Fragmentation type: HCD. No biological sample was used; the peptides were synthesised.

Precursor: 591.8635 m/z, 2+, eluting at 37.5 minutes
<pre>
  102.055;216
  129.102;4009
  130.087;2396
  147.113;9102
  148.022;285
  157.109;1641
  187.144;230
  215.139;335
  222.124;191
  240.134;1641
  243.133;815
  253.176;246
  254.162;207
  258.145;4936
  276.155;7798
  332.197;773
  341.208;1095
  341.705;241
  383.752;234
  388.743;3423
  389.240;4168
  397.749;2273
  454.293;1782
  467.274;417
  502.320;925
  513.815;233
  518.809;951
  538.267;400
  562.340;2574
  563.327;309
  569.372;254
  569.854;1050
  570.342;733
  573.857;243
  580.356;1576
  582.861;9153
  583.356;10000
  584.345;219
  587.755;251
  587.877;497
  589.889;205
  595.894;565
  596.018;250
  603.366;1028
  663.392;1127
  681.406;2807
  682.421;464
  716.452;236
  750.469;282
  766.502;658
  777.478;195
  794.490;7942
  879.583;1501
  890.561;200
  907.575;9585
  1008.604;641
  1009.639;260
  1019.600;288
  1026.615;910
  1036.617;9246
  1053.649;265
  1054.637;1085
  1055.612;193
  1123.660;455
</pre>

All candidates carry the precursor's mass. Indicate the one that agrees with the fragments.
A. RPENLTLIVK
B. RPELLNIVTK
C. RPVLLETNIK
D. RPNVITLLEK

Option D, RPNVITLLEK. The b and y ion matches total 6 for A, 6 for B, 6 for C and 19 for D.

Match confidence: very high, 99%
Assigned peaks: 102.06: immonium E | 129.10: y1-H2O | 130.09: y1-NH3 | 147.11: y1 | 187.14: int IT-CO | 215.14: int IT | 243.13: int LE | 254.16: b2 | 258.15: y2-H2O | 276.16: y2 | 332.20: b6-H2O²⁺ | 341.21: b6²⁺ | 388.74: b7-H2O²⁺ | 389.24: y3 | 397.75: b7²⁺ | 454.29: b8²⁺ | 467.27: b4 | 502.32: y4 | 513.82: y9²⁺ | 518.81: b9²⁺ | 562.34: b5-H2O | 563.33: b5-NH3 | 580.36: b5 | 582.86: precursor-H2O²⁺ | 583.36: precursor-NH3²⁺ | 603.37: y5 | 663.39: b6-H2O | 681.41: b6 | 716.45: y6 | 794.49: b7 | 879.58: a8 | 907.58: b8 | 1008.60: y9-H2O | 1019.60: b9-NH3 | 1026.62: y9 | 1036.62: b9